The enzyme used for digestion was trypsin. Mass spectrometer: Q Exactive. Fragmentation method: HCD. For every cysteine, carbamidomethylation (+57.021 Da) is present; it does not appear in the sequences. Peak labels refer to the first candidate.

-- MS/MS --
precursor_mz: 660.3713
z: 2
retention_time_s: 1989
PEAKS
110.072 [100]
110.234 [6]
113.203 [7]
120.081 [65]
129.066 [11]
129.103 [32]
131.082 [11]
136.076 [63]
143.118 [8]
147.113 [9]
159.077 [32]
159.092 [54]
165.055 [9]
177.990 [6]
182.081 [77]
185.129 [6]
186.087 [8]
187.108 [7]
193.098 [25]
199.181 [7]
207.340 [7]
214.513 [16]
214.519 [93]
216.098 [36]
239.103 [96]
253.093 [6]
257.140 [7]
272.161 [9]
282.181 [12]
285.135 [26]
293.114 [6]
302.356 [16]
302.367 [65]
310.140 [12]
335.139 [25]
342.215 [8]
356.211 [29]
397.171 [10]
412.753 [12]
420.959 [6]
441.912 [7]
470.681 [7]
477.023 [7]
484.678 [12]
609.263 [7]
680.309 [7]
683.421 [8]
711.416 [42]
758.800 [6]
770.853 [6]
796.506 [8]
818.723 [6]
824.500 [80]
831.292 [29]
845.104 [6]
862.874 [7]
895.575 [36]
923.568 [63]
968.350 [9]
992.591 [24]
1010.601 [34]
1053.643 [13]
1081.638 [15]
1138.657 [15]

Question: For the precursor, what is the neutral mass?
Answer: 1318.728 Da. Working: subtract the proton mass 1.00728 from the m/z, then multiply by 2.

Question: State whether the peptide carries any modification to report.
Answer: No, none to report.

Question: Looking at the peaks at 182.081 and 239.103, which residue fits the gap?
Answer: Here the gap is 57.022, a match for glycine (G) with its residue mass of 57.021.

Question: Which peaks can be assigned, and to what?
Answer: 182.081 y1 +Y | 239.103 y2 +G | 310.140 y3 +A | 397.171 y4 +S | 711.416 b6 | 356.211 b6++ | 824.500 b7 +L | 412.753 b7++ | 923.568 b8 +V | 1010.601 b9 +S | 1081.638 b10 +A | 1138.657 b11 +G | 992.591 b9-H2O | 683.421 a6 | 796.506 a7 | 895.575 a8 | 1053.643 a10 | 216.098 SAG internal | 136.076 immonium Y

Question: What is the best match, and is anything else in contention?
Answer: LREQIALVSAGY (high, 99%)

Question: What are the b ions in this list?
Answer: b6, b7, b8, b9, b10 and b11.